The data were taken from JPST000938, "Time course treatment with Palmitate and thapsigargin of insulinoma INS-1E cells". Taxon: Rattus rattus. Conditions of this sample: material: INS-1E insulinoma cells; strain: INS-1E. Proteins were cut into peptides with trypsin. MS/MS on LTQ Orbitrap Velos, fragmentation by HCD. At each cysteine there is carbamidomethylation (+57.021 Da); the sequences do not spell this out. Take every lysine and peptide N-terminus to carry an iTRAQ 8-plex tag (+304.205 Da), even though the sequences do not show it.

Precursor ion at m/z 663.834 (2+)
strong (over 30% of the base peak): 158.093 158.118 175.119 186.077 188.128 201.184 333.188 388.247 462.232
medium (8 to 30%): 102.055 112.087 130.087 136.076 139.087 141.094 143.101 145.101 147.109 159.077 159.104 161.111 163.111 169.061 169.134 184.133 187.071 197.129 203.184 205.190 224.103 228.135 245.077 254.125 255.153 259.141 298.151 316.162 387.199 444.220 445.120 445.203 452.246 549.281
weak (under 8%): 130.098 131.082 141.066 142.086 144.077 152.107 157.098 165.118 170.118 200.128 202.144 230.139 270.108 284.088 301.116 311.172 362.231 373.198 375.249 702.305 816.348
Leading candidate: M[+15.9949]LNADEGTR (secure, 99%)
Modified residues: oxidation on M1
Formula: C46[13C]7H91N16[15N]O20S
Monoisotopic mass: 1325.6552 Da
Matched intensity: 37%
Backbone bonds with an ion: 4 of 8
Measured neutral mass: 1325.653 Da
Order not shown by the fragments: L2-D5, G7-T8
Ion assignments:
102.055 imm. E
112.087 imm. R-NH3
158.093 y1-NH3
175.119 y1
259.141 y2-NH3
301.116 internal NAD
316.162 y3-NH3
333.188 y3
444.220 y4-H2O
445.203 y4-NH3
452.246 b1
462.232 y4